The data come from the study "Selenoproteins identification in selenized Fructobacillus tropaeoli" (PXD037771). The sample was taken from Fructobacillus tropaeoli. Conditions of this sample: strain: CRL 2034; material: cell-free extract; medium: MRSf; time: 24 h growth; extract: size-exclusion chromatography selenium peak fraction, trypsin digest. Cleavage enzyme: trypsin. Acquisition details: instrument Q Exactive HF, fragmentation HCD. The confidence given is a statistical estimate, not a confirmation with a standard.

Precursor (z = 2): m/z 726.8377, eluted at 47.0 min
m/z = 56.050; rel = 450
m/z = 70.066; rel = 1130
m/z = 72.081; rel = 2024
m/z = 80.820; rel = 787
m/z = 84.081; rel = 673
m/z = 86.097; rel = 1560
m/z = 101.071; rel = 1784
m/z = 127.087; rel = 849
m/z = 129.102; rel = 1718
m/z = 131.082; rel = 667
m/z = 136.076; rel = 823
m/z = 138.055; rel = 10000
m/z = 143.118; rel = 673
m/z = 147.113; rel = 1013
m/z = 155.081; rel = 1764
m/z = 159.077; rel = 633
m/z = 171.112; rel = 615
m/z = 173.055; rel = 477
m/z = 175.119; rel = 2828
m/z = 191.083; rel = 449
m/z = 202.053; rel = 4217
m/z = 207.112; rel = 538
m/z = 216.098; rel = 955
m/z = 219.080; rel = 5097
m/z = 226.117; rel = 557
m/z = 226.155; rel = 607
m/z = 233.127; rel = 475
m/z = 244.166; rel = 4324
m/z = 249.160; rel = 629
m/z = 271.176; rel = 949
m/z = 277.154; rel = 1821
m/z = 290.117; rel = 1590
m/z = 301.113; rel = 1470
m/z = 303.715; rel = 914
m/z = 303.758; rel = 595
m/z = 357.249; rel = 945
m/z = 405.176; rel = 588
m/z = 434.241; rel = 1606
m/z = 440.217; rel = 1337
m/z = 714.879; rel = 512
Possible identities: {"AM[+15.9949]AEDGTFEQLPK": "90%"}
Elemental formula: C62H97N15O23S; Calculated monoisotopic mass: 1451.6602 Da; From protein: Small ribosomal subunit protein uS2 (rpsB, A0A3F3H1K1)
Annotated peaks: 147.113 [y1], 244.166 [y2], 357.249 [y3], 219.080 [b2], 290.117 [b3], 129.102 [y1-H2O], 226.155 [y2-H2O], 155.081 [b2-CH4SO], 226.117 [b3-CH4SO], 191.083 [a2], 405.176 [FEQ internal], 70.066 [imm P], 84.081 [imm K-NH3], 86.097 [imm L/I], 101.071 [imm Q]